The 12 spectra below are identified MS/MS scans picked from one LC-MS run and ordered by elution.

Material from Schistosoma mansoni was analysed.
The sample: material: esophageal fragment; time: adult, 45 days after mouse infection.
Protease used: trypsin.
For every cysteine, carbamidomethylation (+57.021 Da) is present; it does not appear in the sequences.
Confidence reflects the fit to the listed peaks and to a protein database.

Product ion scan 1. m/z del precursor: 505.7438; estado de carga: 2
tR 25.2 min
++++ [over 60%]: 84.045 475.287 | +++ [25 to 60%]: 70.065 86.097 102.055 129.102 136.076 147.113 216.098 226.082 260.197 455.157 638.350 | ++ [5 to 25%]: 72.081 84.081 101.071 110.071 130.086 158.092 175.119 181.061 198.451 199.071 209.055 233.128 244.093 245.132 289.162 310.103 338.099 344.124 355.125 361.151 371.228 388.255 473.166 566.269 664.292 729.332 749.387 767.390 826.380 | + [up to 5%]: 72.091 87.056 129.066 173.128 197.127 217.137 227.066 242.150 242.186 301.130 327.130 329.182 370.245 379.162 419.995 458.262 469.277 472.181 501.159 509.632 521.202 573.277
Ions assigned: 147.113 = y1 +K, 260.197 = y2 +L, 388.255 = y3 +Q, 475.287 = y4 +S, 638.350 = y5 +Y, 767.390 = y6 +E, 244.093 = b2 +EN, 129.102 = y1-H2O, 130.086 = y1-NH3, 242.186 = y2-H2O, 370.245 = y3-H2O, 371.228 = y3-NH3, 458.262 = y4-NH3, 749.387 = y6-H2O, 226.082 = b2-H2O, 227.066 = b2-NH3, 355.125 = b3-H2O, 102.055 = a1, 216.098 = a2, 242.150 = QL internal, 329.182 = SQL internal, 361.151 = YSQ-H2O internal, 379.162 = YSQ internal, 84.045 = E-H2O immonium, 84.081 = K-NH3 immonium, 86.097 = L/I immonium, 87.056 = N immonium, 101.071 = Q immonium, 136.076 = Y immonium
Candidate sequences: {"ENEYSQLK": "confident"}
Molecular formula: C43H67N11O17 | Error: +1.4 ppm | Explained intensity: 65% | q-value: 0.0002 | Source protein: Retinol dehydrogenase 12 (A0A3Q0KVF6)

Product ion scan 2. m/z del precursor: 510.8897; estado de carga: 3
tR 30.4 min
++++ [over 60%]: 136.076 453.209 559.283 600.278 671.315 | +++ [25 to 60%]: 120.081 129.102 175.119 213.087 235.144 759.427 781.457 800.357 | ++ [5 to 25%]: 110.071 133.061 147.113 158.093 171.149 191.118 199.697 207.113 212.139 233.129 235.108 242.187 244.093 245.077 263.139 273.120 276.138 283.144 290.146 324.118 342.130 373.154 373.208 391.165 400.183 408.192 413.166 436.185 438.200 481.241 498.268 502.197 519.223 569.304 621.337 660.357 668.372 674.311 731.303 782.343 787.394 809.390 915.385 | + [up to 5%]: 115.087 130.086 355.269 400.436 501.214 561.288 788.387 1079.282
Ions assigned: 175.119 = y1 +R, 290.146 = y2 +D, 453.209 = y3 +Y, 600.278 = y4 +F, 671.315 = y5 +A, 800.357 = y6 +E, 915.385 = y7 +D, 276.138 = b2 +M[Oxidation]K, 391.165 = b3 +D, 519.223 = b4 +Q, 731.303 = b6 +PD, 158.093 = y1-NH3, 273.120 = y2-NH3, 436.185 = y3-NH3, 782.343 = y6-H2O, 212.139 = b2-CH4SO, 373.154 = b3-H2O, 501.214 = b4-H2O, 502.197 = b4-NH3, 213.087 = PD internal, 244.093 = DQ internal, 245.077 = DE internal, 324.118 = PDE-H2O internal, 342.130 = PDE internal, 413.166 = PDEA internal, 120.081 = F immonium, 136.076 = Y immonium
Candidate sequences: {"M[Oxidation]KDQPDEAFYDR": "confident"}
Molecular formula: C65H95N17O24S | Error: +1.1 ppm | Explained intensity: 58% | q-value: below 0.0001 | Source protein: Lipoprotein (A0A5K4FEB9)
Probably co-isolated: IKIVAPPER, 2+, precursor 511.82. Ions: 242.187 = b2, 355.269 = b3, 498.268 = y4, 569.304 = y5, 668.372 = y6, 781.457 = y7

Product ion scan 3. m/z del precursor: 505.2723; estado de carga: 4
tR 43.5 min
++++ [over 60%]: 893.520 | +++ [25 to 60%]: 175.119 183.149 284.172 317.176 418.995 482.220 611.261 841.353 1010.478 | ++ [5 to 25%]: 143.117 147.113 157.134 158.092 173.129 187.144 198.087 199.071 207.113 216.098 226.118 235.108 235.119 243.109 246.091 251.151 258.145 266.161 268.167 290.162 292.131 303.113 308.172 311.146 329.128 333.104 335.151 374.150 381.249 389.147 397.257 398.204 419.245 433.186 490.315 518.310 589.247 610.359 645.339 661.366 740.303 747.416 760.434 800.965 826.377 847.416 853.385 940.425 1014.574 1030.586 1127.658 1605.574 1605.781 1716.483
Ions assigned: 147.113 = y1 +K, 284.172 = y2 +H, 397.257 = y3 +I, 266.161 = y7^3, 893.520 = y8 +P, 1030.586 = y9 +H, 246.091 = b2 +MN, 303.113 = b3 +G, 374.150 = b4 +A
Candidate sequences: {"MNGAYAPIGIHPSNVVIHK": "confident"}
Molecular formula: C91H144N26O24S | Error: +1.7 ppm | Explained intensity: 20% | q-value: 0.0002 | Source protein: 60S ribosomal protein L26-like protein (Q15ET4)
Probably co-isolated: FDTDKDNKISIEEFCR, 4+, precursor 504.99. Ions: 175.119 = y1, 335.151 = y2, 482.220 = y3, 611.261 = y4, 740.303 = y5, 853.385 = y6, 940.425 = y7

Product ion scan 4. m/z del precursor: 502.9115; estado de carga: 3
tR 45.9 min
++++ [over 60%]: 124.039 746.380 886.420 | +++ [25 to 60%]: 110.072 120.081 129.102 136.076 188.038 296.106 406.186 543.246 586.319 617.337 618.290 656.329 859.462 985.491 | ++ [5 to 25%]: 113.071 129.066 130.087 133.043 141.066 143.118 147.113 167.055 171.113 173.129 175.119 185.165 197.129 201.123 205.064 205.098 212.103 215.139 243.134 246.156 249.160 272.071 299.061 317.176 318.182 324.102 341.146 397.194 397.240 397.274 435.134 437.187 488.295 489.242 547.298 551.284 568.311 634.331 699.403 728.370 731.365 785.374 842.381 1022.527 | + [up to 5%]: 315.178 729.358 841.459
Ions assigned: 175.119 = y1 +R, 246.156 = y2 +A, 406.186 = y3 +C, 543.246 = y4 +H, 656.329 = y5 +L, 785.374 = y6 +E, 886.420 = y7 +T, 985.491 = y8 +V, 205.064 = b2 +GM[Oxidation], 141.066 = b2-CH4SO, 318.182 = FGL internal, 110.072 = H immonium, 120.081 = F immonium, 133.043 = C(cam) immonium
Candidate sequences: {"GM[Oxidation]FGLVTELHCAR": "confident"}
Molecular formula: C64H103N19O19S2 | Error: +0.5 ppm | Explained intensity: 35% | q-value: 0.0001
Probably co-isolated: KQLESLQCYLEEANRK, 4+, precursor 503.01. Ions: 147.113 = y1, 488.295 = y4, 586.319 = b5, 617.337 = y5, 699.403 = b6, 746.380 = y6, 859.462 = y7, 1022.527 = y8

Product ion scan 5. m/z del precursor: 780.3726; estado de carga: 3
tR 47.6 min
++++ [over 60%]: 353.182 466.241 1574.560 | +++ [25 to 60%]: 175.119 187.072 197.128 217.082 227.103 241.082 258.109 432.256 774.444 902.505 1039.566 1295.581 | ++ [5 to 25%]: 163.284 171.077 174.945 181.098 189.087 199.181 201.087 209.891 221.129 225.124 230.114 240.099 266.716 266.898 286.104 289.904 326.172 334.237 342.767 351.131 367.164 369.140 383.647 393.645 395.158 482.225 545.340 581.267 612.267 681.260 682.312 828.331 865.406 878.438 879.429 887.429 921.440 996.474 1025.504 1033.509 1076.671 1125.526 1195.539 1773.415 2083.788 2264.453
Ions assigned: 175.119 = y1 +R, 432.256 = y4 +SAV, 545.340 = y5 +L, 774.444 = y7 +TQ, 902.505 = y8 +Q, 1039.566 = y9 +H, 225.124 = b2 +[Gln->pyro-Glu]-QI, 353.182 = b3 +Q, 482.225 = b4 +E, 197.128 = a2
Candidate sequences: {"[Gln->pyro-Glu]-QIQEQFGQNDEHQTQLSAVR": "confident"}
Molecular formula: C98H151N31O36 | Error: +0.9 ppm | Explained intensity: 30% | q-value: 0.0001 | Source protein: Homeobox protein six-related (A0A3Q0KVJ6)

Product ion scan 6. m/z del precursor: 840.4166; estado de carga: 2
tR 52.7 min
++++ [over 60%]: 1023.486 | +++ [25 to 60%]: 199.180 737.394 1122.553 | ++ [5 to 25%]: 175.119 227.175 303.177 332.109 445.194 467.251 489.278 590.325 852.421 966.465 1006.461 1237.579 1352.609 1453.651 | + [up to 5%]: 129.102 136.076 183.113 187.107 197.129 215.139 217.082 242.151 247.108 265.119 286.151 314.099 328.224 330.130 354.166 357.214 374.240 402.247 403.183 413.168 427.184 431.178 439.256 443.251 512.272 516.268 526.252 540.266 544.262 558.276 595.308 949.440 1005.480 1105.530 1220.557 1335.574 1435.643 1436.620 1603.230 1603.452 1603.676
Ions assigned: 175.119 = y1 +R, 303.177 = y2 +Q, 402.247 = y3 +V, 489.278 = y4 +S, 590.325 = y5 +T, 737.394 = y6 +F, 852.421 = y7 +D, 966.465 = y8 +N, 1023.486 = y9 +G, 1122.553 = y10 +V, 1237.579 = y11 +D, 1352.609 = y12 +D, 1453.651 = y13 +T, 227.175 = b2 +LL, 328.224 = b3 +T, 443.251 = b4 +D, 558.276 = b5 +D, 286.151 = y2-NH3, 949.440 = y8-NH3, 1005.480 = y9-H2O, 1006.461 = y9-NH3, 1105.530 = y10-NH3, 1220.557 = y11-NH3, 1335.574 = y12-NH3, 1435.643 = y13-H2O, 1436.620 = y13-NH3, 540.266 = b5-H2O, 199.180 = a2, 187.107 = SV internal, 197.129 = LT-H2O internal, 215.139 = LT internal, 217.082 = TD internal, 314.099 = TDD-H2O internal, 330.130 = DDV internal, 332.109 = TDD internal, 431.178 = TDDV internal, 445.194 = LTDD internal
Candidate sequences: {"LLTDDVGNDFTSVQR": "confident"}
Molecular formula: C71H114N20O27 | Error: +1.4 ppm | Explained intensity: 88% | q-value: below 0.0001 | Source protein: Spectrin alpha chain (A0A5K4F8H0)

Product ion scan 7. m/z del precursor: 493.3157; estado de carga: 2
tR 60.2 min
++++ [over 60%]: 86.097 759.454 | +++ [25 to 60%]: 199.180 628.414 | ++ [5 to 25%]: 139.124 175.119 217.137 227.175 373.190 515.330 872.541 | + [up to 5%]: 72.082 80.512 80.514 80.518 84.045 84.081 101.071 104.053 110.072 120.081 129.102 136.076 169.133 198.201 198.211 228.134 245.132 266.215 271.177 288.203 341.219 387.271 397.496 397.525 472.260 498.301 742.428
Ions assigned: 175.119 = y1 +R, 288.203 = y2 +L, 387.271 = y3 +V, 515.330 = y4 +Q, 628.414 = y5 +L, 759.454 = y6 +M, 872.541 = y7 +I, 227.175 = b2 +LI, 271.177 = y2-NH3, 498.301 = y4-NH3, 742.428 = y6-NH3, 199.180 = a2, 217.137 = IM-CO internal, 228.134 = QV internal, 245.132 = IM internal, 341.219 = LQV internal, 373.190 = MLQ internal, 472.260 = MLQV internal, 72.082 = V immonium, 84.045 = Q-NH3 immonium, 86.097 = L/I immonium, 101.071 = Q immonium, 104.053 = M immonium
Candidate sequences: {"LIMLQVLR": "confident"}
Molecular formula: C45H84N12O10S | Error: +1.5 ppm | Explained intensity: 92% | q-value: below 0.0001

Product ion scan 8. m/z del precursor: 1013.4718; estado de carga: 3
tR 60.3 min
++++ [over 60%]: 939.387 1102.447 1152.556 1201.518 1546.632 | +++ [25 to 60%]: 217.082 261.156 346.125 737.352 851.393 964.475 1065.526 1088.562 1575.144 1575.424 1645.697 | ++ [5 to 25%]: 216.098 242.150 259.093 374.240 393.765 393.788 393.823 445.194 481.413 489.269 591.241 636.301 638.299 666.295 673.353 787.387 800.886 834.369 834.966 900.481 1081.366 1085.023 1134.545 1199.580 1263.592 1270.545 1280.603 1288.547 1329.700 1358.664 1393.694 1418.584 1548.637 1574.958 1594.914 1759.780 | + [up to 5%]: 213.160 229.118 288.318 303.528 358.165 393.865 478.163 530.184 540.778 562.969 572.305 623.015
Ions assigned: 261.156 = y2 +NK, 374.240 = y3 +I, 489.269 = y4 +D, 636.301 = y5 +M[Oxidation], 737.352 = y6 +T, 851.393 = y7 +N, 964.475 = y8 +L, 1065.526 = y9 +T, 1152.556 = y10 +S, 1280.603 = y11 +Q, 1393.694 = y12 +L, 666.295 = b5, 939.387 = b8 +SGE, 1102.447 = b9 +Y, 1201.518 = b10 +V, 1288.547 = b11 +S, 1546.632 = b13 +EE, 1645.697 = b14 +V, 572.305 = y5-CH4SO, 673.353 = y6-CH4SO, 834.369 = y7-NH3, 900.481 = y8-CH4SO, 1088.562 = y10-CH4SO, 1134.545 = y10-H2O, 1263.592 = y11-NH3, 1329.700 = y12-CH4SO, 1270.545 = b11-H2O, 638.299 = a5, 213.160 = VL internal, 216.098 = QS internal, 217.082 = ES internal, 229.118 = EV internal, 242.150 = LQ internal, 259.093 = EE internal, 346.125 = SEE internal, 445.194 = VSEE internal, 478.163 = CTES internal
Candidate sequences: {"KFCTESGEYVSEEVLQSTLNTM[Oxidation]DINK": "confident"}
Molecular formula: C128H204N32O49S2 | Error: +1.3 ppm | Explained intensity: 77% | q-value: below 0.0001

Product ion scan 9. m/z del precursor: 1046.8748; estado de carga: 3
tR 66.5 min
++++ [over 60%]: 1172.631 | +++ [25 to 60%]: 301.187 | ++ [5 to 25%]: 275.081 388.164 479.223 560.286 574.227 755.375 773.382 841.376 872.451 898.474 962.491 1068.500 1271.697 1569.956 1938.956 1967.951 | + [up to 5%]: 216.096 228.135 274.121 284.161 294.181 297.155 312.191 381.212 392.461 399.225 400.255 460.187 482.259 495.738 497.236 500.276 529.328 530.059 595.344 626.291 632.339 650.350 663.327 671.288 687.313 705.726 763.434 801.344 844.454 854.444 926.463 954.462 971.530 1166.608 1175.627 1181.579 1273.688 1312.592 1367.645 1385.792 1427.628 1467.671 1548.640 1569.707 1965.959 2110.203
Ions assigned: 301.187 = y3 +PGK, 400.255 = y4 +V, 560.286 = y5 +C, 962.491 = y9, 1172.631 = y11 +PL, 1271.697 = y12 +V, 275.081 = b2 +NC, 388.164 = b3 +L, 574.227 = b5 +GE, 687.313 = b6 +L, 801.344 = b7 +N, 1312.592 = b11, 284.161 = y3-NH3, 216.096 = NT internal, 228.135 = LN internal, 274.121 = CL internal, 294.181 = PLT-H2O internal, 312.191 = PLT internal, 399.225 = PLTS internal, 460.187 = CLGE internal, 626.291 = PEREN internal
Candidate sequences: {"NCLGELNPERENTNILVPLTSTLCVPGK": "probable"}
Molecular formula: C133H224N38O45S2 | Error: +5.6 ppm | Explained intensity: 55% | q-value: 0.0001 | Source protein: Putative prefoldin subunit (A0A3Q0KHP7)

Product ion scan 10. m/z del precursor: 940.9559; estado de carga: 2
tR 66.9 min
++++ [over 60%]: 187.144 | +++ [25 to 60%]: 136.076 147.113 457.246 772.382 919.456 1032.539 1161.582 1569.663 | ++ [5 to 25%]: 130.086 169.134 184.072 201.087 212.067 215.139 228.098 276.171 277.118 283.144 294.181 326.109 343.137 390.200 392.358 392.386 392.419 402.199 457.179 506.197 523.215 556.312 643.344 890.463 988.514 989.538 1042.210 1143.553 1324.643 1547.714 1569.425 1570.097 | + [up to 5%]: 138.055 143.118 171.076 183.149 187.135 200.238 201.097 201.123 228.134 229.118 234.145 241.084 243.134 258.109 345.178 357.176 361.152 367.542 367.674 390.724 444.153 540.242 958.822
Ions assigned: 147.113 = y1 +K, 294.181 = y2 +F, 457.246 = y3 +Y, 556.312 = y4 +V, 643.344 = y5 +S, 772.382 = y6 +E, 919.456 = y7 +F, 1032.539 = y8 +L, 1161.582 = y9 +E, 1324.643 = y10 +Y, 215.139 = b2 +TI, 130.086 = y1-NH3, 276.171 = y2-H2O, 540.242 = b5-NH3, 187.144 = a2, 228.134 = IN internal, 243.134 = EL internal, 277.118 = FE internal, 343.137 = NNN internal, 390.200 = ELF internal, 506.197 = NNNY internal, 136.076 = Y immonium
Candidate sequences: {"TINNNYELFESVYFK": "confident"}
Molecular formula: C88H125N19O27 | Error: -1.1 ppm | Explained intensity: 62% | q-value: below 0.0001 | Source protein: acetate--CoA ligase (G4VI74)

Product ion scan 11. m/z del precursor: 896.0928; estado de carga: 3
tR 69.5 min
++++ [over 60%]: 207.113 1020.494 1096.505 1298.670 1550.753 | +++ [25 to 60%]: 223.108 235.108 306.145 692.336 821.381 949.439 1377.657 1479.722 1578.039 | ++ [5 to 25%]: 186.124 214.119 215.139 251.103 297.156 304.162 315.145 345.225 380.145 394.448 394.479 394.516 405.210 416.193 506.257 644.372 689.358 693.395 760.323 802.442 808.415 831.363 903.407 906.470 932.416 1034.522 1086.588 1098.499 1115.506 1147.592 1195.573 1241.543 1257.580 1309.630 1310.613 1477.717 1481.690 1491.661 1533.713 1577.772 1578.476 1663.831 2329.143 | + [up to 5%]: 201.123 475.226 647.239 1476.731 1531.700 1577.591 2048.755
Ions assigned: 304.162 = y2 +ER, 405.210 = y3 +T, 506.257 = y4 +T, 692.336 = y5 +W, 821.381 = y6 +E, 949.439 = y7 +Q, 475.226 = y7^2, 1096.505 = y8 +F, 1195.573 = y9 +V, 1309.630 = y10 +N, 1479.722 = y12 +GL, 1550.753 = y13 +A, 1663.831 = y14 +L, 235.108 = b2 +SF, 306.145 = b3 +A, 1377.657 = b14, 932.416 = y7-NH3, 1533.713 = y13-NH3, 416.193 = b5-H2O, 207.113 = a2, 223.108 = YS-CO internal, 251.103 = YS internal
Candidate sequences: {"SFAAGYSSDHLAGLNVFQEWTTER": "confident"}
Molecular formula: C120H172N32O39 | Error: +4.0 ppm | Explained intensity: 55% | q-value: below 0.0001 | Source protein: RNA helicase (G4V825)
Probably co-isolated: NVTVDDLQFDLADGLR, 2+, precursor 895.95. Ions: 214.119 = b2, 345.225 = y3, 644.372 = y6, 906.470 = y8, 1034.522 = y9, 1476.731 = y13, 1577.772 = y14

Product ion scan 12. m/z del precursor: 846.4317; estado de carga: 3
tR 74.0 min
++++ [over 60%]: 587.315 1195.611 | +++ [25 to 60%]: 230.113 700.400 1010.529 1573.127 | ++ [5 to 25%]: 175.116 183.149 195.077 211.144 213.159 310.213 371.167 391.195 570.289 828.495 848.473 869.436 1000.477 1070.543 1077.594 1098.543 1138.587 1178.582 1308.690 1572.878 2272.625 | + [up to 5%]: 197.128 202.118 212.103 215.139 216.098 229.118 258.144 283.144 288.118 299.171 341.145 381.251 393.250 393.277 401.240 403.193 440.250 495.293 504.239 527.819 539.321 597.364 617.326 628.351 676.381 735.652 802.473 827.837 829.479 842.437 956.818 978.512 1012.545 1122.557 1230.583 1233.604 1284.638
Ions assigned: 175.116 = y1 +R, 391.195 = y3 +SE, 587.315 = y5 +PV, 700.400 = y6 +L, 1010.529 = y8 +YF, 1138.587 = y9 +Q, 1195.611 = y10 +G, 1308.690 = y11 +L, 230.113 = b2 +TQ, 440.250 = b4 +PI, 539.321 = b5 +V, 1098.543 = b11, 570.289 = y5-NH3, 1178.582 = y10-NH3, 212.103 = b2-H2O, 202.118 = a2, 299.171 = a3, 1070.543 = a11, 183.149 = PI-CO internal, 197.128 = PV internal, 211.144 = PI internal, 213.159 = IV internal, 288.118 = TAD internal, 310.213 = PIV internal, 381.251 = PIVA internal, 495.293 = PIVAN internal
Candidate sequences: {"TQPIVANSTADMLGQYFLPVSER": "confident"}
Molecular formula: C112H177N29O36S | Error: +4.0 ppm | Explained intensity: 67% | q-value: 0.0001